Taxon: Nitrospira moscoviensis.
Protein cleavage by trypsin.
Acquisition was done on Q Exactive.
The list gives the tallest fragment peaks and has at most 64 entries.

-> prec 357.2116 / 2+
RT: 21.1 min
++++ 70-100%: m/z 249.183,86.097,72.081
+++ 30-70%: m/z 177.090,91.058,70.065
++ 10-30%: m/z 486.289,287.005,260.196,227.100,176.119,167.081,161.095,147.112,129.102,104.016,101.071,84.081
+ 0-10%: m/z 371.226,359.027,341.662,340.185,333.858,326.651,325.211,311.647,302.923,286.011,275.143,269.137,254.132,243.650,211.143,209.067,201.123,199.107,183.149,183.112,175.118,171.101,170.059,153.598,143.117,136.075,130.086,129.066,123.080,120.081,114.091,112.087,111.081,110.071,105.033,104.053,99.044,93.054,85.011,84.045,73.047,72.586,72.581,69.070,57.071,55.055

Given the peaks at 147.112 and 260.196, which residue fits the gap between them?
The difference is 113.084, which corresponds to leucine or isoleucine (L/I), residue mass 113.084.

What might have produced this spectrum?
  GAVPELK: 85%
  another sequence or form: 15%

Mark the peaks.
immonium P: 70.065
immonium V: 72.081
immonium E-18: 84.045
immonium K-17: 84.081
immonium L/I: 86.097
a2: 101.071
b2: 129.066
y1-18: 129.102
y1-17: 130.086
y1: 147.112
y4^2: 243.650
y2: 260.196
internal PEL: 340.185
y3-18: 371.226
y4: 486.289

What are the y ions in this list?
y1, y2 and y4.